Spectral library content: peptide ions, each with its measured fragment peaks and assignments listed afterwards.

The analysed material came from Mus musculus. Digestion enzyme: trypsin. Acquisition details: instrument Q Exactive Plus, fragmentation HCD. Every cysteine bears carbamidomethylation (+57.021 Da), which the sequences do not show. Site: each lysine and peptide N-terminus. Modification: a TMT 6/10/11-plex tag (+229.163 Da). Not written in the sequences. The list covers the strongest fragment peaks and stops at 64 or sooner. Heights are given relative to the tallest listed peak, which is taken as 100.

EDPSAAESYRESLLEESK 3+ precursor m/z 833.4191
> 474.237:100.0 = b(2)
> 230.169:81.1 = tag ion
> 1013.515:70.1 = y(16)++ isotope
> 1013.013:43.1 = y(16)++
> 376.274:30.4 = y(1)
> 463.305:21.9 = y(2)
> 136.075:21.2 = Imm-Y
> 359.211:20.8 = b(1)
> 175.118:18.3
> 592.346:13.2 = y(3)
> 331.216:12.1 = a(1)
> 1171.067:11.4
> 721.388:10.8 = y(4)
> 158.963:10.6
> 402.253:10.2
> 110.071:9.6
> 159.091:9.4
> 785.915:8.8 = y(11)++ isotope
> 1869.904:8.8
> 505.315:8.7
> 275.918:8.6
> 729.357:8.4 = b(5)
> 176.158:7.6
> 785.414:7.5 = y(11)++
> 929.434:6.9 = b(7)
> 1071.022:6.9 = y(17)++ isotope
> 473.326:6.8
> 1004.508:6.7 = y(16)-NH3++
> 120.080:6.6
> 800.395:6.5 = b(6)
> 1071.504:6.2
> 296.685:6.1
> 102.055:6.0 = Imm-E
> 398.258:5.8
> 658.320:5.8 = b(4)
> 188.159:5.8
> 301.206:5.7
> 492.219:5.4
> 248.159:5.2
> 1868.887:5.1
> 578.807:4.9
> 263.190:4.9
> 827.754:4.8
> 338.181:4.7
> 703.379:4.7 = y(4)-H2O
> 201.086:4.6 = internal AE
> 1034.582:4.6 = y(7)
> 823.753:4.5
> 199.107:4.5
> 1070.527:4.4 = y(17)++
> 811.905:4.4
> 384.186:4.3
> 1037.498:4.2
> 245.180:4.2
> 199.070:4.0
> 947.556:3.9 = y(6)
> 723.377:3.9
> 1016.466:3.9 = b(8)
> 1164.061:3.9
> 356.177:3.8
> 473.233:3.8
> 253.117:3.8
> 212.102:3.8
> 251.101:3.7 = internal SY
Certainty: very likely

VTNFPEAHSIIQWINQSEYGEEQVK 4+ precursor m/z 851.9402
> 376.274:100.0 = y(1)
> 606.812:47.2 = b(9)++
> 475.343:46.4 = y(2)
> 783.924:44.1 = b(12)++
> 136.075:38.9 = Imm-Y
> 654.349:31.1 = b(10)-H2O++
> 230.169:30.6 = tag ion
> 597.807:29.2 = b(9)-H2O++
> 159.091:28.7 = Imm-W
> 918.504:26.1 = y(6)
> 719.895:25.7 = b(11)++
> 603.401:25.4 = y(3)
> 110.071:23.6 = Imm-H
> 563.296:20.2 = b(8)++
> 732.443:18.8 = y(4)
> 663.353:18.6 = b(10)++
> 876.963:16.0 = b(13)++
> 691.395:15.7 = b(4)
> 988.525:15.5 = b(7)
> 243.108:13.4 = internal NQ
> 187.071:12.0 = internal GE
> 917.490:11.1 = b(6)
> 120.081:10.2 = Imm-F
> 1081.568:10.0 = y(7)
> 586.373:9.5 = y(3)-NH3
> 544.328:9.2 = b(3)
> 248.180:8.6
> 592.815:8.1
> 855.470:8.1
> 102.055:8.1 = Imm-E
> 226.081:8.0
> 934.008:7.9 = b(14)++ isotope
> 240.097:7.8 = internal EQ-H2O
> 221.091:7.4 = internal YG
> 549.299:6.8
> 101.071:6.6 = Imm-Q
> 329.238:6.5 = b(1)
> 854.968:6.3
> 350.133:6.2 = internal EYG
> 933.506:6.2 = b(14)++
> 862.964:5.8
> 312.129:5.8
> 241.081:5.7 = internal EE-H2O
> 861.484:5.6 = y(5)
> 728.409:5.5
> 649.355:5.5
> 258.108:5.3 = internal EQ
> 183.112:5.2
> 714.431:5.0 = y(4)-H2O
> 242.149:4.8 = internal IQ
> 225.097:4.7 = internal HS
> 295.103:4.7
> 228.134:4.7 = internal IN
> 316.113:4.5 = internal GEE
> 132.076:4.3
> 198.087:4.3
> 159.076:4.3 = internal GE-CO
> 272.175:4.2
> 217.081:4.1 = internal SE
> 293.198:4.0
> 705.898:3.9
> 1125.586:3.9 = b(8)
> 375.271:3.7
> 259.092:3.6 = internal EE
Certainty: near certain

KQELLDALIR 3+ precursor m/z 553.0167
> 593.364:100.0 = b(6)++
> 175.118:73.9 = y(1)
> 472.323:57.7 = y(4)
> 628.882:53.2 = b(7)++
> 230.169:41.3 = tag ion
> 750.959:36.3
> 750.458:36.0
> 422.767:35.8 = b(3)++
> 479.308:19.4 = b(4)++
> 408.769:18.3
> 120.081:18.2
> 685.424:17.3 = b(8)++
> 248.180:15.0
> 749.957:14.8
> 280.219:14.5
> 110.071:14.0
> 271.175:13.4 = y(2)-NH3
> 133.086:13.1
> 158.092:11.9 = y(1)-NH3
> 136.075:10.5
> 465.311:10.1
> 535.851:9.6 = b(5)++
> 294.216:8.5 = b(1)++
> 813.516:8.4 = y(7)
> 592.862:8.2
> 344.248:7.3
> 587.349:7.0 = y(5)
> 247.176:6.8
> 156.113:6.8
> 358.246:6.4 = b(2)++
> 547.345:6.4 = precursor-NH3+++
> 376.274:6.2
> 700.431:6.0 = y(6)
> 188.159:6.0
> 116.070:5.7
> 1029.598:5.5
> 202.081:5.4
> 1028.595:5.1
> 671.426:4.8
> 1342.781:4.7
> 1070.614:4.6 = y(9)
> 942.558:3.9 = y(8)
> 112.087:3.8 = Imm-R-NH3
> 742.451:3.8
> 288.202:3.7 = y(2)
> 300.155:3.6 = internal LDA
> 177.111:3.6
> 1346.798:3.5
> 115.086:3.5
> 199.180:3.5
> 157.132:3.3 = internal AL-CO
> 614.884:3.3
> 576.331:3.3
> 247.195:3.3
> 741.948:3.3
> 1340.788:3.3
> 628.380:3.2
> 430.300:3.1
> 544.363:3.1
> 714.437:3.0
> 185.127:3.0 = internal AL
> 547.014:2.8 = precursor-H2O+++
> 157.108:2.7 = y(1)-H2O
> 422.266:2.7
Certainty: near certain

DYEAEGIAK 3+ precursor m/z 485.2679
> 447.312:100.0 = y(2)
> 376.275:42.4 = y(1)
> 637.301:40.9 = b(3)
> 230.170:39.7 = tag ion
> 535.307:27.4
> 606.344:25.5
> 102.055:21.9 = Imm-E
> 708.338:20.4 = b(4)
> 894.401:20.1 = b(6)
> 345.196:17.3 = b(1)
> 143.118:16.8 = internal GI-CO
> 464.270:15.2
> 508.259:13.8 = b(2)
> 175.118:12.8
> 262.150:11.7
> 520.236:11.4
> 245.180:10.2
> 837.380:10.0 = b(5)
> 617.417:9.8 = y(4)
> 560.395:9.7 = y(3)
> 736.308:9.1
> 635.261:9.0
> 609.307:8.6 = a(3)
> 301.206:8.3
> 120.081:7.1
> 480.265:6.8 = a(2)
> 201.087:6.2 = internal EA
> 391.192:5.9
> 263.191:5.8
> 136.075:5.4 = Imm-Y
> 262.182:5.4
> 273.211:5.4
> 248.180:5.3
> 217.081:4.8
> 183.149:4.8
> 158.092:4.4
> 719.427:4.2
> 507.313:4.1
> 578.348:4.0
> 680.345:3.9 = a(4)
> 110.071:3.8
> 441.309:3.7
> 245.124:3.5
> 690.325:3.3 = b(4)-H2O
> 502.224:3.3
> 809.383:3.2 = a(5)
> 171.076:2.9
> 187.071:2.8 = internal EG
> 649.332:2.7
> 188.159:2.7
> 116.071:2.6
> 157.097:2.6
> 662.332:2.6
> 329.227:2.5
> 657.446:2.4
> 359.212:2.4
> 323.199:2.4
> 199.071:2.4
> 171.112:2.4 = internal GI
> 247.196:2.3
> 157.133:2.3
> 581.003:2.3
> 436.275:2.1
> 155.081:2.0
Certainty: near certain